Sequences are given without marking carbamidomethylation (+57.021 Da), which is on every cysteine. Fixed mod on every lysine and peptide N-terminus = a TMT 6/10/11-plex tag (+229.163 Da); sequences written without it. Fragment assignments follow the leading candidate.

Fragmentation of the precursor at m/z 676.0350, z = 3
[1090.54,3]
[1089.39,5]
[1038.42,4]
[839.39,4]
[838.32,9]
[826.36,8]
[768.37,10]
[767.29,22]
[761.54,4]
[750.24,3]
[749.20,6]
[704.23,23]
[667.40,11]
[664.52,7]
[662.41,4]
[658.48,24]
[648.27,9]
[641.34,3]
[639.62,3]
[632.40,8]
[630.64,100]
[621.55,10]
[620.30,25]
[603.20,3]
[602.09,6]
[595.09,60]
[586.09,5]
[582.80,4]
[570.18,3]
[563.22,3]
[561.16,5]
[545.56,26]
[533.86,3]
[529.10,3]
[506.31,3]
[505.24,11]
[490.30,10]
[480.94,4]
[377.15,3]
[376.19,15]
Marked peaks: 376.19 (y1), 377.15 (y1 isotope), 505.24 (y2), 506.31 (y2 isotope), 533.86 (y7^2+), 545.56 (b8^2+), 570.18 (b4), 595.09 (b9^2+), 620.30 (y3), 630.64 (b10^2+), 667.40 (b5-17), 704.23 (b11^2+), 761.54 (b12^2+), 767.29 (y4), 768.37 (y4 isotope), 826.36 (b13^2+), 838.32 (y5), 839.39 (y5 isotope), 1089.39 (b8), 1090.54 (b8 isotope)
Candidates, best first:
1) LVGANFEEVAFDEK [near certain, 99%]
Molecular formula: C87[13C]8H146N18[15N]2O28; Precursor error: +0.4 ppm; Matched intensity: 74%; Cleavages seen: 8 of 13; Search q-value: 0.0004; Source protein: Protein disulfide-isomerase (P4hb, P09103); Observed mass: 2025.083 Da; Residues the ladder does not order: L1-A4, N5-E7

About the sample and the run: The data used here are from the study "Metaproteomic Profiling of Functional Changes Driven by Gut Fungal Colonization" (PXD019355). The biological source of the sample is Mus musculus. Peptides were generated by digestion with trypsin. The instrument in this experiment was Orbitrap Fusion Lumos; ions were fragmented by CID. Low-resolution MS/MS; allow 0.5 m/z on fragment masses.